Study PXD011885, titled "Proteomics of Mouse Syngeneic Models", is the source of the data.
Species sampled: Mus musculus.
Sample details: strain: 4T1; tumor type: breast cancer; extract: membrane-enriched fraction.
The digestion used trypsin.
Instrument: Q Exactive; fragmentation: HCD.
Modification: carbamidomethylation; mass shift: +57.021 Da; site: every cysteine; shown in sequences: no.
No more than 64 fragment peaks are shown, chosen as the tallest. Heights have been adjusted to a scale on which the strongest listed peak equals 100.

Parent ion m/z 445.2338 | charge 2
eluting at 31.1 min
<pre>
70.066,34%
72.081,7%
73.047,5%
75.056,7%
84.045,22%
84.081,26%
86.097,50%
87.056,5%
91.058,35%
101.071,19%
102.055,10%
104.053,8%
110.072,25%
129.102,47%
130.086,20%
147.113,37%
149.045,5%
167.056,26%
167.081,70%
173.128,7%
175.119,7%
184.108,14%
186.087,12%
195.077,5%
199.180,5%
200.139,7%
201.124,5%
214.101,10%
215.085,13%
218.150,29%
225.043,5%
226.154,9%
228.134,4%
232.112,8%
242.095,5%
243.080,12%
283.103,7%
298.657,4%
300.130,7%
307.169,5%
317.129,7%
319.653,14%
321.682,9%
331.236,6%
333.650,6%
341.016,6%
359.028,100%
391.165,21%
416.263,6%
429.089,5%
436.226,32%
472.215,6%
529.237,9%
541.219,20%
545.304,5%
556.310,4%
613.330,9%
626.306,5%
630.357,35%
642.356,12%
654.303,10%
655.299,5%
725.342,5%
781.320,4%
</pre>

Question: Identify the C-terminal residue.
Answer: K = lysine.

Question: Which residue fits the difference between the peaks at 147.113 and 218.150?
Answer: Difference 71.037, in line with alanine (A) (residue mass 71.037).

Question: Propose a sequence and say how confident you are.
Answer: QMGQNLAK
Posterior probability: 0.99

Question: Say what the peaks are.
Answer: imm Q-NH3 at 84.045 | imm K-NH3 at 84.081 | imm L/I at 86.097 | imm N at 87.056 | a1 at 101.071 | imm M at 104.053 | y1-H2O at 129.102 | y1-NH3 at 130.086 | y1 at 147.113 | y2-H2O at 200.139 | y2-NH3 at 201.124 | y2 at 218.150 | a2 at 232.112 | b2-H2O at 242.095 | b2-NH3 at 243.080 | int. GQN at 300.130 | y6-NH3²⁺ at 307.169 | b3 at 317.129 | y3 at 331.236 | precursor-H2O²⁺ at 436.226 | b5-H2O at 541.219 | y5-NH3 at 556.310 | y6-NH3 at 613.330 | y6 at 630.357 | b6-H2O at 654.303 | b7-H2O at 725.342
Probably mixed in: RGEEGHDPKEPEQLR, charge 4, m/z 444.97; its peaks: y1 at 175.119 | y3 at 416.263 | b4 at 472.215 | b5 at 529.237 | y4 at 545.304 | y5 at 642.356 | b7 at 781.320